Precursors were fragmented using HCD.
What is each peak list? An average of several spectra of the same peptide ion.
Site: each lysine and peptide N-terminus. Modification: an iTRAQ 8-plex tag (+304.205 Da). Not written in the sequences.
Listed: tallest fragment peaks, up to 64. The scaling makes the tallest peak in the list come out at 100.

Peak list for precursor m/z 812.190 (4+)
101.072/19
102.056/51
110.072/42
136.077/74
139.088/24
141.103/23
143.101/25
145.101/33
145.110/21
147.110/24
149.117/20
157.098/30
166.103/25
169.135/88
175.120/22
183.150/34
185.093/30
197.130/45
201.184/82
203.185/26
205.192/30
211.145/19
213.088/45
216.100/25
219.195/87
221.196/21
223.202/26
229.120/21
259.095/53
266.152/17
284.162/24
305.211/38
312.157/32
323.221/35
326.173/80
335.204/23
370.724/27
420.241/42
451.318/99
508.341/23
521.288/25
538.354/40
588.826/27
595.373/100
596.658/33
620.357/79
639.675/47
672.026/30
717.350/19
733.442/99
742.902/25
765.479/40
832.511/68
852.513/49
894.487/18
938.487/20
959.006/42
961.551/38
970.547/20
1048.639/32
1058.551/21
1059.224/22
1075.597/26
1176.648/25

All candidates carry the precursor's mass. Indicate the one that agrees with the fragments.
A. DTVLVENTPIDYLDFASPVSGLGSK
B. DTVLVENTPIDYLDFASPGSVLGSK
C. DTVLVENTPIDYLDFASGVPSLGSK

A, that is, DTVLVENTPIDYLDFASPVSGLGSK.

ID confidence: 99%
Matched peaks:
y3 595.373
b4 733.442
y1 451.318
PID internal 326.173
b3 620.357
immonium Y 136.077
b5 832.511
immonium E 102.056
y6 852.513
b1 420.241
y5 765.479
y2 538.354
b6 961.551
intact tag 305.211
y8 1048.639
b7 1075.597
b2 521.288
b8 1176.648
SPV internal 284.162
PIDYLD internal 717.350
SPV-H2O internal 266.152